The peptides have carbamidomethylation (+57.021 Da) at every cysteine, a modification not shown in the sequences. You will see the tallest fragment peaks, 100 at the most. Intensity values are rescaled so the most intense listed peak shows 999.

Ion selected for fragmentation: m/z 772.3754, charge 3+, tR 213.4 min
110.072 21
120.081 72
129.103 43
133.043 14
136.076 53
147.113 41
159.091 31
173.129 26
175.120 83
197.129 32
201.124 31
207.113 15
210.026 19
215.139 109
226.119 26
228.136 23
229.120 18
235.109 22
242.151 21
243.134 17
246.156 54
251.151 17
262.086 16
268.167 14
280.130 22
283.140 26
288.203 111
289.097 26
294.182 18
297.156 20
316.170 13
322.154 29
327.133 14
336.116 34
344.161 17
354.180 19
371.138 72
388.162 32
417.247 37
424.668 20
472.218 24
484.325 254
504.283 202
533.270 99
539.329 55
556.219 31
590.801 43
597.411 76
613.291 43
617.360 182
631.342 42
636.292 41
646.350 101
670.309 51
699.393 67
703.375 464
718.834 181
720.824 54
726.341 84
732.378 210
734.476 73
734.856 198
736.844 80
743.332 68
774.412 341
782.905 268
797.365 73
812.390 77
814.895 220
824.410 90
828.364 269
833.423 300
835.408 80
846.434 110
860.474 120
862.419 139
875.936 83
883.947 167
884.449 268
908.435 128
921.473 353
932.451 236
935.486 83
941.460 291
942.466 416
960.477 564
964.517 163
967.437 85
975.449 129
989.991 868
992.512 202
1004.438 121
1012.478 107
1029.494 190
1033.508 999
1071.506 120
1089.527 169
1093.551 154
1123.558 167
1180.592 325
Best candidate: QCVIWYGDLSEDDHLPVIR
Reliability: high, 99%
Modifications: only the fixed ones | Chemical formula: C103H155N27O32S | Calculated mass: 2314.1052 Da | Precursor mass error: -0.4 ppm | Matched intensity: 15% | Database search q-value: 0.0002 | Protein's organism: Toxoplasma gondii | Precursor neutral mass: 2314.104 Da | Order not fixed by the main ion series: Q1-C2, I4-W5, Y6-L9, P16-V17
What each peak is: 175.120 y1; 288.203 y2; 484.325 y4; 597.411 y5; 734.476 y6; 964.517 y8; 1093.551 y9; 1180.592 y10; 590.801 y10^2+; 814.895 y14^2+; 289.097 b2; 388.162 b3; 371.138 b3-17; 670.309 b5-17; 1004.438 b8-18; 110.072 immonium H; 133.043 immonium C(cam); 136.076 immonium Y; 159.091 immonium W

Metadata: Organisms in this study: Homo sapiens and Toxoplasma gondii RH. Sample details: strain: RH AP2XII-1 mAID / AP2XI-2 mAID; material: infected human foreskin fibroblast cells; genotype: AP2XII-1 and AP2XI-2 conditional double knockdown (auxin-inducible degron); treatment: indole-3-acetic acid (AP2 depletion); time: 48 h; medium: DMEM with 10% fetal bovine serum. Enzyme used for proteolysis: trypsin. Spectra were acquired on Q Exactive HF.